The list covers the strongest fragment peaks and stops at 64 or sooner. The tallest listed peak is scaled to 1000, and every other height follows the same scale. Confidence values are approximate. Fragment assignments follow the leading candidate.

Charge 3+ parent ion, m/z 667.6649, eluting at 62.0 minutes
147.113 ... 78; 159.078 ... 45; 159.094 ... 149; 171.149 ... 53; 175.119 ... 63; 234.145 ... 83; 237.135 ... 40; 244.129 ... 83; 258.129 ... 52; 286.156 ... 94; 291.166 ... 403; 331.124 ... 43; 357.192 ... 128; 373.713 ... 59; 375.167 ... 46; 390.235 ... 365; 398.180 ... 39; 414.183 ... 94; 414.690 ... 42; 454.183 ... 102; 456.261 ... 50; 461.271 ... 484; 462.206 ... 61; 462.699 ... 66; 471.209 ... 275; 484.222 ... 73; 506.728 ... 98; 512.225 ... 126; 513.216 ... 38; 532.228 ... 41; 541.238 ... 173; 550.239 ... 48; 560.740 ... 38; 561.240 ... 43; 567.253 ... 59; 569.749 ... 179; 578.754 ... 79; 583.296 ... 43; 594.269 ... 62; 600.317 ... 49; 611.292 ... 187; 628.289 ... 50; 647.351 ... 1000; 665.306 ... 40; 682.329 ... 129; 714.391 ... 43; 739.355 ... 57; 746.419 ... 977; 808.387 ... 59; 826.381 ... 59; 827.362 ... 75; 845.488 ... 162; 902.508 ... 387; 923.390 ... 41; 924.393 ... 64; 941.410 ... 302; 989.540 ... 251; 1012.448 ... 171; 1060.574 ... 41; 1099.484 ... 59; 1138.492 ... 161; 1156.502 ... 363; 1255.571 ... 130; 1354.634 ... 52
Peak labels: 147.113 -> y1 +K, 234.145 -> y2 +S, 291.166 -> y3 +G, 390.235 -> y4 +V, 461.271 -> y5 +A, 647.351 -> y6 +W, 746.419 -> y7 +V, 373.713 -> y7^2, 845.488 -> y8 +V, 902.508 -> y9 +G, 989.540 -> y10 +S, 1060.574 -> y11 +A, 375.167 -> b3 +NPY, 512.225 -> b4 +H, 611.292 -> b5 +V, 682.329 -> b6 +A, 739.355 -> b7 +G, 826.381 -> b8 +S, 941.410 -> b9 +D, 471.209 -> b9^2, 1012.448 -> b10 +A, 506.728 -> b10^2, 1099.484 -> b11 +S, 550.239 -> b11^2, 1156.502 -> b12 +G, 578.754 -> b12^2, 1255.571 -> b13 +V, 628.289 -> b13^2, 1354.634 -> b14 +V, 594.269 -> b5-NH3, 665.306 -> b6-NH3, 462.206 -> b9-H2O^2, 462.699 -> b9-NH3^2, 541.238 -> b11-H2O^2, 1138.492 -> b12-H2O, 569.749 -> b12-H2O^2, 583.296 -> a5, 237.135 -> int HV, 244.129 -> int SGV, 286.156 -> int VW, 331.124 -> int AGSD, 357.192 -> int VWA, 398.180 -> int PYH, 456.261 -> int VVWA, 159.094 -> W immonium
Assignment: NPYHVAGSDASGVVWAVGSK (99%)
PTMs: none; Calculated mass: 1999.9752 Da; Matched intensity: 88%; Protein match: Crotonyl-CoA carboxylase/reductase (ccrA, A0ABX6EJE4); Order not fixed by the main ion series: N1-Y3

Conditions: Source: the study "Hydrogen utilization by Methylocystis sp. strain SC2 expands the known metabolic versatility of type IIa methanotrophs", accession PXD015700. Sample source (organism): Methylocystis hydrogenophila. Sample details: strain: SC2; material: cells. The digestion used trypsin. Analysis was carried out on Q Exactive.